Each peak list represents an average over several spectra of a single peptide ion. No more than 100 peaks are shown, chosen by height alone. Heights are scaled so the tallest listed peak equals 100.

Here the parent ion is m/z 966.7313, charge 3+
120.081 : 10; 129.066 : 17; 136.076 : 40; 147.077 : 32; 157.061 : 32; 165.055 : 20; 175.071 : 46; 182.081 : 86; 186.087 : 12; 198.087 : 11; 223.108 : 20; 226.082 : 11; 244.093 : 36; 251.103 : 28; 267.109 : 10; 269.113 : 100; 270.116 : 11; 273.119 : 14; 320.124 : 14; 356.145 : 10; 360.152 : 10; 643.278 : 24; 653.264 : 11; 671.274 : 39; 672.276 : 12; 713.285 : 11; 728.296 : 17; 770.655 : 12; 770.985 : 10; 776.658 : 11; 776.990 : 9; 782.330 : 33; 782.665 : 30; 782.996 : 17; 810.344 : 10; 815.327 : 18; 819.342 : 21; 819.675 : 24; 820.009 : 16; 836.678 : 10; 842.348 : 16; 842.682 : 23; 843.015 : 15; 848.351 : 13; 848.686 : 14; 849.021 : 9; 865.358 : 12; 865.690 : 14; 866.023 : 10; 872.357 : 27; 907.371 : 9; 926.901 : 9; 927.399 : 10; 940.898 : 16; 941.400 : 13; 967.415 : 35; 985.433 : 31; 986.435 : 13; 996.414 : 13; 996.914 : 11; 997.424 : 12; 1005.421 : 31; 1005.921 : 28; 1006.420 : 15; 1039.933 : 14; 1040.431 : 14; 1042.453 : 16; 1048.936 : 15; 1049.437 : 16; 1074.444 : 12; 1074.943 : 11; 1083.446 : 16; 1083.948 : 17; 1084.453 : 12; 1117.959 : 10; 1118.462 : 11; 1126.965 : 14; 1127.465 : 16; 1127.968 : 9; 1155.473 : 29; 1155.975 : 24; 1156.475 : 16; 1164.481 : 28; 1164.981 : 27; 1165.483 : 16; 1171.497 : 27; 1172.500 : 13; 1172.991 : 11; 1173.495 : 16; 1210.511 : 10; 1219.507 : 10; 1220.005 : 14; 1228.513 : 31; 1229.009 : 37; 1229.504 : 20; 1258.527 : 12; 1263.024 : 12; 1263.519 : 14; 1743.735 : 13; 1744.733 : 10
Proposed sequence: SSSSGQHGSGLGESSGFGHHESSSGQSSSY
Probability: 0.99
Modifications: none
Elemental formula: C115H168N38O51
Matched intensity: 67%
Protein: Hornerin (HRNR, Q86YZ3)
Fragment ions:
* 120.08 = immonium F
* 136.08 = immonium Y
* 147.08 = a2
* 157.06 = b2-18
* 175.07 = b2
* 182.08 = y1
* 186.09 = internal GQ
* 244.09 = b3-18
* 251.10 = y2-18
* 267.11 = internal HE
* 269.11 = y2
* 270.12 = y2 13C
* 273.12 = internal SGQ
* 356.15 = y3
* 360.15 = internal SSGQ
* 643.28 = a7
* 653.26 = b7-18
* 671.27 = b7
* 672.28 = b7 13C
* 728.30 = b8
* 815.33 = b9
* 872.36 = b10
* 940.90 = b20^2
* 941.40 = b20^2 13C
* 985.43 = b11
* 986.44 = b11 13C
* 996.41 = b21-18^2
* 996.91 = b21-18^2 13C
* 997.42 = b21-18^2 13C2
* 1005.42 = b21^2
* 1005.92 = b21^2 13C
* 1006.42 = b21^2 13C2
* 1039.93 = b22-18^2
* 1040.43 = b22-18^2 13C
* 1042.45 = b12
* 1048.94 = b22^2
* 1049.44 = b22^2 13C
* 1083.45 = b23-18^2
* 1083.95 = b23-18^2 13C
* 1084.45 = b23-18^2 13C2
* 1126.97 = b24-18^2
* 1127.47 = b24-18^2 13C
* 1127.97 = b24-18^2 13C2
* 1164.48 = b25^2
* 1164.98 = b25^2 13C
* 1165.48 = b25^2 13C2
* 1171.50 = b13
* 1172.50 = b13 13C
* 1173.50 = b13 13C2
* 1219.51 = b26-18^2
* 1220.01 = b26-18^2 13C
* 1228.51 = b26^2
* 1229.01 = b26^2 13C
* 1229.50 = b26^2 13C2
* 1258.53 = b14
* 1263.02 = b27-18^2
* 1263.52 = b27-18^2 13C
* 1743.74 = b19
* 1744.73 = b19 13C

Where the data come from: The sample material stems from Homo sapiens. Ion dissociation was performed by HCD.